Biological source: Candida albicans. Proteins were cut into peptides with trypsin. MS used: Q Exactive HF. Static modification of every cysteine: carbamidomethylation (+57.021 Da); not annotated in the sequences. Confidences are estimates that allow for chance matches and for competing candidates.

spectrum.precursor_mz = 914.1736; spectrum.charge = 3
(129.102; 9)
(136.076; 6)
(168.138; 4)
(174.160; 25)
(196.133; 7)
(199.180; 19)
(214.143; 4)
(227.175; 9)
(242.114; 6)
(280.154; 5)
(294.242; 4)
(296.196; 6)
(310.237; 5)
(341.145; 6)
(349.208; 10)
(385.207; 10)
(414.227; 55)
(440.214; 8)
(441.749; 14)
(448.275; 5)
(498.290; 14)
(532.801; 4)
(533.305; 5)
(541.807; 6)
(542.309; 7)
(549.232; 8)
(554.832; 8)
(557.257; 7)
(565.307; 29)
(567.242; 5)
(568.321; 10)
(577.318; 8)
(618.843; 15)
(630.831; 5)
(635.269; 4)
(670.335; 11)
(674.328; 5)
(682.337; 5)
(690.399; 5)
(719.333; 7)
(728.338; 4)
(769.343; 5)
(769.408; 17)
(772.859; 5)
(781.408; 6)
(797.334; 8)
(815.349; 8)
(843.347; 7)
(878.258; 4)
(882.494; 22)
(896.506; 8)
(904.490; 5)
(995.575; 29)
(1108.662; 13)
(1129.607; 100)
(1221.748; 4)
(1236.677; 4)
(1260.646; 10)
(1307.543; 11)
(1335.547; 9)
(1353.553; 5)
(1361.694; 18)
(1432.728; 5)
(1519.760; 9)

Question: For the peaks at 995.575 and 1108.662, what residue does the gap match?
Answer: A gap of 113.087 fits leucine or isoleucine (L/I), residue mass 113.084.

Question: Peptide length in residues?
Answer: 25 residues in total.

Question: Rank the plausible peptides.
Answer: LLPETTQIVLLSATMPQDVLEVTTK
How sure: 99%

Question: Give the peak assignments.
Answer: y1-H2O at 129.10, a2 at 199.18, b2 at 227.18, y5-H2O++ at 280.15, internal PQD at 341.15, y3 at 349.21, internal PQDV at 440.21, y4 at 448.28, internal PETTQ at 557.26, y10++ at 565.31, y5 at 577.32, y11++ at 630.83, internal PETTQI at 670.34, internal PQDVLE at 682.34, y6 at 690.40, b8 at 896.51, y8 at 904.49, b9 at 995.58, b10 at 1108.66, y10 at 1129.61, b11 at 1221.75, y11 at 1260.65, y12 at 1361.69, y13 at 1432.73, y14 at 1519.76

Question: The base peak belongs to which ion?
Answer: Ion y10 is the peak at m/z 1129.607: the last 10 residues (PQDVLEVTTK), charge 1+.